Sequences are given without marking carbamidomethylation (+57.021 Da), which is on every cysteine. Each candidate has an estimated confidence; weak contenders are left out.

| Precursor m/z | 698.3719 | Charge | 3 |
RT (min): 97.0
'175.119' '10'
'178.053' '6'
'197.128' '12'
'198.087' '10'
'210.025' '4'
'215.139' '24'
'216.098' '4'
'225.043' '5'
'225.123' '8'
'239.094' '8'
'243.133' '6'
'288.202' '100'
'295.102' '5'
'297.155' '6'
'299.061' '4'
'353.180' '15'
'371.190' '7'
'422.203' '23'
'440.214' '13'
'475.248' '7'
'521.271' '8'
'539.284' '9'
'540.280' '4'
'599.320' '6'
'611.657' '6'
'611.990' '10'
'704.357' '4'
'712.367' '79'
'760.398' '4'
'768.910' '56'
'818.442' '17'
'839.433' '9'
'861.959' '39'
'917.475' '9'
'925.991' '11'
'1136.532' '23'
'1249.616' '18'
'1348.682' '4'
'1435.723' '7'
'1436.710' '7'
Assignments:
- y1, 175.119
- internal VP, 197.128
- internal QS-H2O, 198.087
- a2, 215.139
- internal QS, 216.098
- b2-H2O, 225.123
- b2, 243.133
- y2, 288.202
- b3-H2O, 353.180
- b3, 371.190
- b4-H2O, 440.214
- b5-H2O, 539.284
- y10++, 599.320
- y12++, 712.367
- y13-NH3++, 760.398
- y13++, 768.910
- y14++, 818.442
- y7-NH3, 839.433
- y15++, 861.959
- y16-NH3++, 917.475
- y16++, 925.991
Best candidate: EIQSVLPENQVPRAEDLR, probable, 90%
PTMs: none | Elemental formula: C89H149N27O31 | Calculated mass: 2092.0913 Da | Share of listed intensity explained: 73% | Cleavages seen: 8 of 17 | Source protein: 1,25-dihydroxyvitamin D(3) 24-hydroxylase, mitochondrial (CYP24A1, Q07973) | Taxon: Homo sapiens | Measured neutral mass: 2092.094 Da

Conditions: Species listed for the study: Homo sapiens and Mus musculus. The proteins had been digested by trypsin. Measured on Q Exactive.